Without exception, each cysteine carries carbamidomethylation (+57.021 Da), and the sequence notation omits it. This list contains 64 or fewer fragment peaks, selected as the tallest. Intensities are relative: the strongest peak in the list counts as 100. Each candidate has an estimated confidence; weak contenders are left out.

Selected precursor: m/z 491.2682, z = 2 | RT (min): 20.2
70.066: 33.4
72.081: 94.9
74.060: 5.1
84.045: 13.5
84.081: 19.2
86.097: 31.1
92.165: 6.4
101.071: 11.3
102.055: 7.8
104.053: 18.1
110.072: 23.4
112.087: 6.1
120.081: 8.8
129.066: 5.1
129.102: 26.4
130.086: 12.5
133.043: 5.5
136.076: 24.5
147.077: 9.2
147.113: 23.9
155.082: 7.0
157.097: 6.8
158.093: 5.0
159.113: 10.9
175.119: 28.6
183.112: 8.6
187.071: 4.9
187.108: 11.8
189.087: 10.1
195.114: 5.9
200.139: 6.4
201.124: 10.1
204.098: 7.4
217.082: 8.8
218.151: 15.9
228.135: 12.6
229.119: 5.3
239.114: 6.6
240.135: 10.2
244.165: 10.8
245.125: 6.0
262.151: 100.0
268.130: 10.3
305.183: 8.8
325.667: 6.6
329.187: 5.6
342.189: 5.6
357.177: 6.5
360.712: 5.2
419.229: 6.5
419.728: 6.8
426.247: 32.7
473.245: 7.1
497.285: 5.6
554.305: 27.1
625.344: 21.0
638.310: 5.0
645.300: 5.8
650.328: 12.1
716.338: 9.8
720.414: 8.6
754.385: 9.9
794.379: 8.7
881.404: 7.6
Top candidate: AGVEAGAPPGR - 90%
PTMs: none; Elemental formula: C41H68N14O14; Monoisotopic mass: 980.5039 Da; Precursor mass error: +18.2 ppm; Backbone bonds with an ion: 7 of 10; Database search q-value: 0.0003; Protein: Proton-coupled zinc antiporter SLC30A1 (Slc30a1, Q60738); Precursor neutral mass: 980.522 Da; Order not shown by the fragments: A1-G2, P8-G10
Peak assignments: 175.119 is y1+ +R | 426.247 is y4+ +PPG | 497.285 is y5+ +A | 554.305 is y6+ +G | 625.344 is y7+ +A | 754.385 is y8+ +E | 129.066 is b2+ +AG | 228.135 is b3+ +V | 357.177 is b4+ +E | 158.093 is y1-NH3+ | 101.071 is a2+ | 200.139 is a3+ | 70.066 is imm. P | 72.081 is imm. V | 84.045 is imm. E-H2O | 102.055 is imm. E | 112.087 is imm. R-NH3

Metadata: organism=Mus musculus. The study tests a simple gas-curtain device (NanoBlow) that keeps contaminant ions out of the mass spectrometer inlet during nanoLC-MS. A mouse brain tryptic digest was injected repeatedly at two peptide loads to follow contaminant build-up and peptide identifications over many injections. Conditions of this sample: material: brain tryptic digest; dose: 100 ng peptide injected. For digestion, trypsin was used. The instrument in this experiment was Q Exactive; ions were fragmented by HCD.